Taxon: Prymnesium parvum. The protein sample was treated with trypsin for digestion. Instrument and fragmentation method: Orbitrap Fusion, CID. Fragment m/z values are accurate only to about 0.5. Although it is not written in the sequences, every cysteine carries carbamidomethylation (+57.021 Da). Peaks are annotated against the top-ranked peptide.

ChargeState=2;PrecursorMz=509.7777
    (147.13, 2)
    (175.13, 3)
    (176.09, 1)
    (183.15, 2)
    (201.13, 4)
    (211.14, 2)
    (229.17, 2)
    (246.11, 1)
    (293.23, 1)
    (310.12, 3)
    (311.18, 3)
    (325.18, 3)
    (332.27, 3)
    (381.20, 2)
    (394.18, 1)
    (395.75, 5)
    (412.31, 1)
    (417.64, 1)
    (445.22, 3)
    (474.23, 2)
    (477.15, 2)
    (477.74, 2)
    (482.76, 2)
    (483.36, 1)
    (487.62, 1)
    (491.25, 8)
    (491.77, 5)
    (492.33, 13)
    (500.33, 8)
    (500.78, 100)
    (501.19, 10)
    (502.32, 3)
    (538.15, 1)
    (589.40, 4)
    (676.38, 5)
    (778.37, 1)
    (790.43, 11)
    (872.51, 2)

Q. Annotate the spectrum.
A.
147.13 → y1 +K
332.27 → y3 +GK
589.40 → y6 +SGI
676.38 → y7 +S
790.43 → y8 +N
395.75 → y8 2+
229.17 → b2 +EV
211.14 → b2-H2O
325.18 → b3-H2O
500.33 → b5-NH3
201.13 → a2
500.78 → parent-H2O 2+

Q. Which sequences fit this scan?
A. EVNSSGIGKK (very high, 99%)

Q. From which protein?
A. Serine hydroxymethyltransferase (AB1Y20_017475, A0AB34JP43), residues 449 to 458.

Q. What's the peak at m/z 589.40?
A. The peak at m/z 589.40 belongs to y6, i.e. the last 6 residues (SGIGKK), charge 1+.

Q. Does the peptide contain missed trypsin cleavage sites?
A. Missed after K9; count 1.

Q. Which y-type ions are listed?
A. y1, y3, y6, y7 and y8.